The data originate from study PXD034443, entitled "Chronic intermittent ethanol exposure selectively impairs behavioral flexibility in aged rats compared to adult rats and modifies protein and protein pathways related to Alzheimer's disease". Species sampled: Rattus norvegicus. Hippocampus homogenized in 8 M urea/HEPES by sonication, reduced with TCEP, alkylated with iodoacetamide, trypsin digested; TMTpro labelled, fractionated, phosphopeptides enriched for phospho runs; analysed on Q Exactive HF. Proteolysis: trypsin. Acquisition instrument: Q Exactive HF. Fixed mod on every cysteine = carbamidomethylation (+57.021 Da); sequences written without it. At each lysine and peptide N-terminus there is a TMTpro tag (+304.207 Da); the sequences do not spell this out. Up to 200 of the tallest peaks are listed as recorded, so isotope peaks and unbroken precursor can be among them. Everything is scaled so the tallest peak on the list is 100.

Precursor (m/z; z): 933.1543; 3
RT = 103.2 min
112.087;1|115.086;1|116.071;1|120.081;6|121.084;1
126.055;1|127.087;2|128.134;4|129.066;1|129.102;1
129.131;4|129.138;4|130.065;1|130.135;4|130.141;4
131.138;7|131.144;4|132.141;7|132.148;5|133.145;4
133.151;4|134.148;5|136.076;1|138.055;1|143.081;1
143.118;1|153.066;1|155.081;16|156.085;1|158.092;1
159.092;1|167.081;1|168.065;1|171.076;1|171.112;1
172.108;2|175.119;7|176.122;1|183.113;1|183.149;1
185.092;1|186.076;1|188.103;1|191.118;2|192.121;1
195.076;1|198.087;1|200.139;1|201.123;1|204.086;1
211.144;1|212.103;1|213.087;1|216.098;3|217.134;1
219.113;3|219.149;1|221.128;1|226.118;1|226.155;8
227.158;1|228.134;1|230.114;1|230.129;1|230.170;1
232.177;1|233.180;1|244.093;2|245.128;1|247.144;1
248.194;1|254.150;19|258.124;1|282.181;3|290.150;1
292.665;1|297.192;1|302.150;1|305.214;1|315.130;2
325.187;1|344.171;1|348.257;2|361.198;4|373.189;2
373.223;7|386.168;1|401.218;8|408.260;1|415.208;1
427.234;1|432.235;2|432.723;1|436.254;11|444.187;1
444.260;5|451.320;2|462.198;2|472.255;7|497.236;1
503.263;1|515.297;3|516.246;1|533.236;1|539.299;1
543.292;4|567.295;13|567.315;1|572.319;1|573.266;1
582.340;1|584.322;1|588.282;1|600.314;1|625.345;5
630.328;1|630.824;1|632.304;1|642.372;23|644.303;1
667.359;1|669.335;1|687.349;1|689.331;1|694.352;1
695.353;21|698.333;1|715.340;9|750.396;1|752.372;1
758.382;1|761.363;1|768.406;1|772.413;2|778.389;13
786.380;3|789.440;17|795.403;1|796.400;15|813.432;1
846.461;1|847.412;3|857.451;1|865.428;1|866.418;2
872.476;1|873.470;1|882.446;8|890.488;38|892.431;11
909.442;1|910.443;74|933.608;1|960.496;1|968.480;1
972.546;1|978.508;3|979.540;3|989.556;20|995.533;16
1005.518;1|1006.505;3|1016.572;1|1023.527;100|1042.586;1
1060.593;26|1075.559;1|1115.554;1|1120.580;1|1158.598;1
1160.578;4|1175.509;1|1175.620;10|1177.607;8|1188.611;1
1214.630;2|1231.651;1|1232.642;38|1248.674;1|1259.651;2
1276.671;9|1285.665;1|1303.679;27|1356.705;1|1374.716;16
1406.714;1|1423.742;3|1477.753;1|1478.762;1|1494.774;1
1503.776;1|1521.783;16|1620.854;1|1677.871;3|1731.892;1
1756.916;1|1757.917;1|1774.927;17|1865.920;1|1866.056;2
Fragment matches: 175.119 is y1 +R; 361.198 is y2 +W; 432.235 is y3 +A; 642.372 is y5 +PL; 789.440 is y6 +F; 890.488 is y7 +T; 989.556 is y8 +V; 1060.593 is y9 +A; 1175.620 is y10 +D; 1232.642 is y11 +G; 1303.679 is y12 +A; 1374.716 is y13 +A; 1521.783 is y14 +F; 1620.854 is y15 +V; 1677.871 is y16 +G; 1774.927 is y17 +P; 436.254 is b1 +M; 567.295 is b2 +M; 695.353 is b3 +Q; 796.400 is b4 +T; 910.443 is b5 +N; 1023.527 is b6 +I; 1120.580 is b7 +P; 1177.607 is b8 +G; 1276.671 is b9 +V; 1423.742 is b10 +F; 1494.774 is b11 +A; 158.092 is y1-NH3; 344.171 is y2-NH3; 415.208 is y3-NH3; 625.345 is y5-NH3; 772.413 is y6-NH3; 872.476 is y7-H2O; 873.470 is y7-NH3; 1042.586 is y9-H2O; 1158.598 is y10-NH3; 1214.630 is y11-H2O; 1285.665 is y12-H2O; 1356.705 is y13-H2O; 1503.776 is y14-H2O; 1756.916 is y17-H2O; 778.389 is b4-H2O; 892.431 is b5-H2O; 1005.518 is b6-H2O; 1006.505 is b6-NH3; 1160.578 is b8-NH3; 1259.651 is b9-NH3; 1406.714 is b10-NH3; 1477.753 is b11-NH3; 408.260 is a1; 539.299 is a2; 667.359 is a3; 768.406 is a4; 882.446 is a5; 995.533 is a6; 1248.674 is a9; 115.086 is int AA-CO; 127.087 is int PG-CO; 129.066 is int AG; 143.081 is int AA; 143.118 is int AV-CO; 155.081 is int PG; 171.112 is int AV; 183.113 is int VT-H2O; 183.149 is int IP-CO; 188.103 is int TN-CO; 191.118 is int FA-CO; 198.087 is int TN-H2O; 200.139 is int NI-CO; 201.123 is int VT; 211.144 is int IP; 212.103 is int QT-H2O; 216.098 is int TN; 217.134 is int FP-CO; 219.113 is int FA; 219.149 is int VF-CO; 228.134 is int NI; 230.114 is int QT; 230.129 is int AW-CO; 244.093 is int AGD; 245.128 is int FP; 247.144 is int VF; 254.150 is int PGV; 258.124 is int AW; 282.181 is int PLA; 290.150 is int FAA; 315.130 is int AAGD; 325.187 is int NIP; 401.218 is int PGVF; 472.255 is int PGVFA; 543.292 is int PGVFAA; 112.087 is imm R-NH3; 120.081 is imm F; 159.092 is imm W; 305.214 is cleaved tag; 128.134 is reporter; 129.131 is reporter; 129.138 is reporter; 130.135 is reporter; 130.141 is reporter; 131.138 is reporter; 131.144 is reporter; 132.141 is reporter; 132.148 is reporter; 133.145 is reporter; 133.151 is reporter; 134.148 is reporter; 121.084 is imm F isotope; 156.085 is int PG isotope; 176.122 is y1 isotope; 192.121 is int FA-CO isotope; 1478.762 is b11-NH3 isotope; 1757.917 is y17-H2O isotope
Interpretation: MMQTNIPGVFAAGDAVTFPLAWR
Confidence: 99%
Other candidates: n/a
Mods: only the fixed ones; Molecular formula: C122[13C]7H198N30[15N]2O33S2; Precursor error: -0.2 ppm; Cleavages seen: 21 of 22; From protein: Apoptosis-inducing factor 3 (Aifm3, D3ZF03); Protein's organism: Rattus norvegicus; Measured neutral mass: 2796.441 Da